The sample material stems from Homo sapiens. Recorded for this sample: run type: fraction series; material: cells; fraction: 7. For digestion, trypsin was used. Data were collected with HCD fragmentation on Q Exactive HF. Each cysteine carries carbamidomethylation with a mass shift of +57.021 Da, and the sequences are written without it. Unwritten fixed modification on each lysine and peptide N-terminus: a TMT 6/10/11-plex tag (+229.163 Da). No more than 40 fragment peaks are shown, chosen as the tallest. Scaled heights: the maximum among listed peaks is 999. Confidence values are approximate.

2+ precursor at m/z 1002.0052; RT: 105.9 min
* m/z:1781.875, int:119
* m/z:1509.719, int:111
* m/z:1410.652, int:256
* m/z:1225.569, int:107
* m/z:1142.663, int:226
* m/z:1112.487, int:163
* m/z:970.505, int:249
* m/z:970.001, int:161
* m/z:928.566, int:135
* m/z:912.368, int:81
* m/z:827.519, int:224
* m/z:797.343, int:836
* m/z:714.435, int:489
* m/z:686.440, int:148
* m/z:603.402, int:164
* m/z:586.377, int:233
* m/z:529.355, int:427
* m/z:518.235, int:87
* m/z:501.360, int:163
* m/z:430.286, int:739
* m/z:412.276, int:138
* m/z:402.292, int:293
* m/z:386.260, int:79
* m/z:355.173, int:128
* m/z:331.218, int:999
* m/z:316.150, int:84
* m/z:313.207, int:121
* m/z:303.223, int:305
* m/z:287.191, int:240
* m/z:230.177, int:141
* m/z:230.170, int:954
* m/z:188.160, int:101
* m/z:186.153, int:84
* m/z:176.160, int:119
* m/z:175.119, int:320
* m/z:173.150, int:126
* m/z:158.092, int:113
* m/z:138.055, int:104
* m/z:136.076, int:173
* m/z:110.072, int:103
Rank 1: TVVGQITVDMM(+15.99)YGGMR
Confidence: toss-up, 45%
Other possibilities: TVVGQITVDM(+15.99)MYGGMR, toss-up, 40%; TVVGQITVDMMYGGM(+15.99)R, long shot, 10%
The site of the modification is ambiguous.
Protein: Citrate synthase, mitochondrial (CS, O75390) | Location: 58-73 | Organism: Homo sapiens
Peak assignments for the leading candidate:
* m/z:1781.875, int:119, annotation:?
* m/z:1509.719, int:111, annotation:y_14-CH4SO
* m/z:1410.652, int:256, annotation:y_13-CH4SO
* m/z:1225.569, int:107, annotation:y_11-CH4SO
* m/z:1142.663, int:226, annotation:b_9
* m/z:1112.487, int:163, annotation:y_10-CH4SO
* m/z:970.505, int:249, annotation:precursor-CH4SO^2 iso1
* m/z:970.001, int:161, annotation:precursor-CH4SO^2
* m/z:928.566, int:135, annotation:b_7
* m/z:912.368, int:81, annotation:y_8-CH4SO
* m/z:827.519, int:224, annotation:b_6
* m/z:797.343, int:836, annotation:y_7-CH4SO
* m/z:714.435, int:489, annotation:b_5
* m/z:686.440, int:148, annotation:a_5
* m/z:603.402, int:164, annotation:?
* m/z:586.377, int:233, annotation:b_4
* m/z:529.355, int:427, annotation:b_3
* m/z:518.235, int:87, annotation:?
* m/z:501.360, int:163, annotation:a_3
* m/z:430.286, int:739, annotation:b_2
* m/z:412.276, int:138, annotation:b_2-H2O
* m/z:402.292, int:293, annotation:a_2
* m/z:386.260, int:79, annotation:?
* m/z:355.173, int:128, annotation:?
* m/z:331.218, int:999, annotation:b_1
* m/z:316.150, int:84, annotation:int. TVD
* m/z:313.207, int:121, annotation:?
* m/z:303.223, int:305, annotation:a_1
* m/z:287.191, int:240, annotation:?
* m/z:230.177, int:141, annotation:?
* m/z:230.170, int:954, annotation:whole tag
* m/z:188.160, int:101, annotation:?
* m/z:186.153, int:84, annotation:?
* m/z:176.160, int:119, annotation:?
* m/z:175.119, int:320, annotation:y_1
* m/z:173.150, int:126, annotation:?
* m/z:158.092, int:113, annotation:y_1-NH3
* m/z:138.055, int:104, annotation:?
* m/z:136.076, int:173, annotation:immonium Y
* m/z:110.072, int:103, annotation:?